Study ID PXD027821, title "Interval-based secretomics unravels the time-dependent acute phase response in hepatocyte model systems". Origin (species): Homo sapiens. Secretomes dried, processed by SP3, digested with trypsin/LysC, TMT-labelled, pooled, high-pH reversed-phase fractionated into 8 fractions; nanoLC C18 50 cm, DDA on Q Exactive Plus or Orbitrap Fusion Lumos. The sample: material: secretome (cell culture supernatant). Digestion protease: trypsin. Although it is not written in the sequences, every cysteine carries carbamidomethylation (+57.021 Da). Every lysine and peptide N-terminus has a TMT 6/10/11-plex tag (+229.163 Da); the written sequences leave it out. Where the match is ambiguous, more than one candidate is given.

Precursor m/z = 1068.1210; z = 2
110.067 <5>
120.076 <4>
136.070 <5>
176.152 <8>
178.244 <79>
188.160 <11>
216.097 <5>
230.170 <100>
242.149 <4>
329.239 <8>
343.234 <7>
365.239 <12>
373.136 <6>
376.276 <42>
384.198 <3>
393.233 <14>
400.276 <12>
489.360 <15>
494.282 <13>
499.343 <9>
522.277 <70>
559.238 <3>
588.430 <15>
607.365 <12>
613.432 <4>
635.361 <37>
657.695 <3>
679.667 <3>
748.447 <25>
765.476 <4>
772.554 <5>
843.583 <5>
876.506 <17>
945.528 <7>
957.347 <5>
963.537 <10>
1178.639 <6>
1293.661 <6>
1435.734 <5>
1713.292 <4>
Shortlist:
- YEILQSVDDAAIVIK (very strong, 99%)
Modifications: only the fixed ones
Calculated monoisotopic mass: 2134.2291 Da
Source protein: Interleukin enhancer-binding factor 3 (ILF3, Q12906)
Protein positions: 144-158
Species: Homo sapiens
Order not shown by the fragments: V7-D9, A11-I12
Ion assignments: 376.276 -> y1, 489.360 -> y2, 588.430 -> y3, 772.554 -> y5, 843.583 -> y6, 393.233 -> b1, 522.277 -> b2, 635.361 -> b3, 748.447 -> b4, 876.506 -> b5, 963.537 -> b6, 945.528 -> b6-H2O, 365.239 -> a1, 494.282 -> a2, 607.365 -> a3, 216.097 -> internal-QS, 242.149 -> internal-LQ, 373.136 -> internal-DDAA, 230.170 -> whole tag